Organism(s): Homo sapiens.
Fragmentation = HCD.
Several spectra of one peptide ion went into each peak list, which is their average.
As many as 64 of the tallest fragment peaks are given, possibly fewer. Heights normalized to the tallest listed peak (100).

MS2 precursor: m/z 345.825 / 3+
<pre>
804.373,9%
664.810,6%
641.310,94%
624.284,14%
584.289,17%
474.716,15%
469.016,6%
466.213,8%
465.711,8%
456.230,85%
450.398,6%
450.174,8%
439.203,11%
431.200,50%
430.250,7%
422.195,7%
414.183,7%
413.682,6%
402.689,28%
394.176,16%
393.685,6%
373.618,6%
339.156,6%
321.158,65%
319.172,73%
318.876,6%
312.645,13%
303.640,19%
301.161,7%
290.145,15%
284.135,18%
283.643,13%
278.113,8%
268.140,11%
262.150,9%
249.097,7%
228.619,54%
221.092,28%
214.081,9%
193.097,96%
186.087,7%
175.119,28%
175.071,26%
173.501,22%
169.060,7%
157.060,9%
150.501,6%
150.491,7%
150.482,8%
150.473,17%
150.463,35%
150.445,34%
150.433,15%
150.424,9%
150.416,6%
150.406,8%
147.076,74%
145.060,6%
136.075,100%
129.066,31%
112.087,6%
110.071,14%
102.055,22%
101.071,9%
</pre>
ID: SSGYGQHGSR
Estimated probability: 99%
Modifications: none; Calculated mass: 1034.4530 Da; Backbone bonds with an ion: 9 of 9
Peaks accounted for:
175.119	y_1
262.150	y_2
319.172	y_3
456.230	y_4
228.619	y_4^2+
584.289	y_5
641.310	y_6
321.158	y_6^2+
804.373	y_7
402.689	y_7^2+
431.200	y_8^2+
474.716	y_9^2+
175.071	b_2
301.161	y_3-H2O
439.203	y_4-NH3
283.643	y_5-H2O^2+
284.135	y_5-NH3^2+
624.284	y_6-NH3
312.645	y_6-NH3^2+
393.685	y_7-H2O^2+
394.176	y_7-NH3^2+
422.195	y_8-H2O^2+
465.711	y_9-H2O^2+
157.060	b_2-H2O
214.081	b_3-H2O
147.076	a_2
145.060	int. SG
186.087	int. GQ
193.097	int. GY-CO
221.092	int. GY
278.113	int. GYG
101.071	immonium Q
110.071	immonium H
112.087	immonium R-NH3
136.075	immonium Y
466.213	y_9-H2O^2+ isotope